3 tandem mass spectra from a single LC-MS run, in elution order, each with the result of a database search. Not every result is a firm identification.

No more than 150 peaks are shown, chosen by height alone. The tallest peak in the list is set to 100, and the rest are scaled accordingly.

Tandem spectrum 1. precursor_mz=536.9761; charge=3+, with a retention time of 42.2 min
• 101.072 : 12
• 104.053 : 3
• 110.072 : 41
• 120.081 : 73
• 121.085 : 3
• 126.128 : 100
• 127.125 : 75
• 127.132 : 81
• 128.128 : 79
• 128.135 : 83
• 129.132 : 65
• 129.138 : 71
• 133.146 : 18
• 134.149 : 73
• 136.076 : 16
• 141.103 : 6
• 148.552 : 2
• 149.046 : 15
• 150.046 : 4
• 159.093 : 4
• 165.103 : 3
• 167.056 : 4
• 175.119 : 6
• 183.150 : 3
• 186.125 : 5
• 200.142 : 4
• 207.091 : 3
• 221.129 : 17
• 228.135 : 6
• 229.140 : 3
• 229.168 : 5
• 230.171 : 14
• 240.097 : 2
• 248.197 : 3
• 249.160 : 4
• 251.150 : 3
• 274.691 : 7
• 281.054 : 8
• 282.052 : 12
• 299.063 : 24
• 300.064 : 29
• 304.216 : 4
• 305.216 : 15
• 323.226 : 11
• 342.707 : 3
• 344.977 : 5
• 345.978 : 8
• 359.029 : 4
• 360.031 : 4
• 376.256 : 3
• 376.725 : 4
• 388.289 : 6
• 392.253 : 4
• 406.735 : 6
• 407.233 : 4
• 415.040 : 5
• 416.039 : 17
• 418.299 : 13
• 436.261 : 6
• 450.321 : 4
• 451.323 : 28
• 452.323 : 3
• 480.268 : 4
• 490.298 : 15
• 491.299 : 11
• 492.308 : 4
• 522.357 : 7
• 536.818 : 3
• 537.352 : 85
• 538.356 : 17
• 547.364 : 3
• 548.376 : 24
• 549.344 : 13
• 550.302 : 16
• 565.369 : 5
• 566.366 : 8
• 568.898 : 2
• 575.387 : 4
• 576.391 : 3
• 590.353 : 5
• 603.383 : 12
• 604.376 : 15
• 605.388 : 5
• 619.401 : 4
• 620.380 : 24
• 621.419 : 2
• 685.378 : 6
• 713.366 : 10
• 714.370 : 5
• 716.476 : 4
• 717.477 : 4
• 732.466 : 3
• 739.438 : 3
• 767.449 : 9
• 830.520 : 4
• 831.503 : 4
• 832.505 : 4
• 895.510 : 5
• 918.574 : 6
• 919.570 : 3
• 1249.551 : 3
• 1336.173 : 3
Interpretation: [TMTpro]-MNYFQVAK[TMTpro] (low)
Precursor neutral mass: 1607.906 Da
Peaks accounted for: 101.07 [imm. Q] | 104.05 [imm. M] | 120.08 [imm. F] | 121.09 [imm. F M+1] | 126.13 [reporter ion] | 127.13 [reporter ion] | 127.13 [reporter ion] | 128.13 [reporter ion] | 128.14 [reporter ion] | 129.13 [reporter ion] | 129.14 [reporter ion] | 133.15 [reporter ion] | 134.15 [reporter ion] | 136.08 [imm. Y] | 305.22 [intact tag] | 436.26 [b1] | 451.32 [y1] | 452.32 [y1 M+1] | 522.36 [y2] | 550.30 [b2] | 621.42 [y3] | 685.38 [a3] | 713.37 [b3] | 714.37 [b3 M+1] | 732.47 [y4-NH3]

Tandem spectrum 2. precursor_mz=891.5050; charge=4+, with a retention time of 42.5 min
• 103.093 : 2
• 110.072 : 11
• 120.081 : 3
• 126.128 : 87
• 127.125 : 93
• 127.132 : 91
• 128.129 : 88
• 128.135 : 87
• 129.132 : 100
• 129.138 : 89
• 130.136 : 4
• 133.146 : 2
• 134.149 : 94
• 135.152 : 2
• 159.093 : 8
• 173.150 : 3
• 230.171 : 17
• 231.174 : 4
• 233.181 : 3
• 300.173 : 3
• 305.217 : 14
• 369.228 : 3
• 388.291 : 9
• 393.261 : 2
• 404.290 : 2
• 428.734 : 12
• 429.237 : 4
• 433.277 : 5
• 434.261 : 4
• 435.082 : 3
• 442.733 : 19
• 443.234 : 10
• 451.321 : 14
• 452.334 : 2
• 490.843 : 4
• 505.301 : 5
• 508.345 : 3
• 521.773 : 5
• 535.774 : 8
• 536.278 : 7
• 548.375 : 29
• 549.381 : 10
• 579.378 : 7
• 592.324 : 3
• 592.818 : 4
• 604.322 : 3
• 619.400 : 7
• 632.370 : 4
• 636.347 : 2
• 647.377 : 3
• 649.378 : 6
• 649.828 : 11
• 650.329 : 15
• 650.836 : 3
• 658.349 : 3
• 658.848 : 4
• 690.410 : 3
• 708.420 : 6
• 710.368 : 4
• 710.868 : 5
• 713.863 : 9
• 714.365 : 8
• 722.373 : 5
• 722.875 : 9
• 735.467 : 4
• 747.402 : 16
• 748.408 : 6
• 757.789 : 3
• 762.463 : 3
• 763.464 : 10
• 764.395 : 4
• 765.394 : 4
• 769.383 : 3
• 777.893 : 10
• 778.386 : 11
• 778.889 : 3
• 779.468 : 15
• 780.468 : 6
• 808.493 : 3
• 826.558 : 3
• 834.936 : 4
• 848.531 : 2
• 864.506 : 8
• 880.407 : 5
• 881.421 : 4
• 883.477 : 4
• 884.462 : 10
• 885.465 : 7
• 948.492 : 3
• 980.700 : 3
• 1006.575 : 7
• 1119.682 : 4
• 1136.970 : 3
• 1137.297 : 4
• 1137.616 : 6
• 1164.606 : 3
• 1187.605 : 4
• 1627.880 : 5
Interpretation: [TMTpro]-EAMEDGEIDGNK[TMTpro]VTLDWAK[TMTpro]PK[TMTpro] (moderate)
Precursor neutral mass: 3561.991 Da
Peaks accounted for: 126.13 [reporter ion] | 127.13 [reporter ion] | 127.13 [reporter ion] | 128.13 [reporter ion] | 128.14 [reporter ion] | 129.13 [reporter ion] | 129.14 [reporter ion] | 130.14 [reporter ion] | 133.15 [reporter ion] | 134.15 [reporter ion] | 135.15 [reporter ion] | 159.09 [imm. W] | 305.22 [intact tag] | 434.26 [b1] | 451.32 [y1] | 490.84 [y3²⁺] | 505.30 [b2] | 548.38 [y2] | 549.38 [y2 M+1] | 619.40 [y5²⁺] | 636.35 [b3] | 765.39 [b4] | 880.41 [b5]
Further peaks fit a co-eluting peptide: [TMTpro]-QAQDHWLDQQLNIAEQK[TMTpro], charge 3, m/z 891.82; its peaks: 579.38 [y2] | 632.37 [b3] | 708.42 [y3] | 747.40 [b4] | 884.46 [b5] | 1119.68 [y7]

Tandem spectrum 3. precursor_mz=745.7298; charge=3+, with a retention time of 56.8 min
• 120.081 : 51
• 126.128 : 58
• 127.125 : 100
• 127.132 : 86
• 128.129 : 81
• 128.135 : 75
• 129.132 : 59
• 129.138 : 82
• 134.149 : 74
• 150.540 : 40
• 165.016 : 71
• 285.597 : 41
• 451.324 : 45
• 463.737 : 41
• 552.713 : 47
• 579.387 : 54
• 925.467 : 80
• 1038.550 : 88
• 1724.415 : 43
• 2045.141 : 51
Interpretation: not identified
Precursor neutral mass: 2234.168 Da

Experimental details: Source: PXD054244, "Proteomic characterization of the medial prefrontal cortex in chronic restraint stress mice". organism=Mus musculus. Cleavage enzyme: trypsin. Mass spectrometer used: Orbitrap Fusion Lumos.